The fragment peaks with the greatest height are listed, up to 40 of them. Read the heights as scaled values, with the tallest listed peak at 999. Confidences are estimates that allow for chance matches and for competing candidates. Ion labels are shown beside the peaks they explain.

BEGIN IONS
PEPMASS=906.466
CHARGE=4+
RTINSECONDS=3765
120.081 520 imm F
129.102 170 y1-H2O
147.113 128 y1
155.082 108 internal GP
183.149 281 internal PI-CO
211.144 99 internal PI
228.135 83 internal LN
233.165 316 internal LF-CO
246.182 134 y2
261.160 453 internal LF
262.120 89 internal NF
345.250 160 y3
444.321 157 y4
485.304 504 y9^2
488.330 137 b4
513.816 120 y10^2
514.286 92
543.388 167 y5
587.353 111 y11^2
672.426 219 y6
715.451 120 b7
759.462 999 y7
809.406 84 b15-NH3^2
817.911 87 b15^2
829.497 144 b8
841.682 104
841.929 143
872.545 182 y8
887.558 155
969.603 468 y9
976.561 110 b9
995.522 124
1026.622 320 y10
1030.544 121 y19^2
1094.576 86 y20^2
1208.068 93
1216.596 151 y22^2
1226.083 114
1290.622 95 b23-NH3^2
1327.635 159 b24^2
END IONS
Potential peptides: {"KLFVGGLNFNTDEQALEDHFSSFGPISEVVVVK": "confident"}
Modifications: none
Chemical formula: C166H252N40O51
Source protein: RNA-binding protein 3 (RBM3, P98179)
Measured neutral mass: 3621.835 Da

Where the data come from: Source species: Homo sapiens. Ions fragmented via HCD.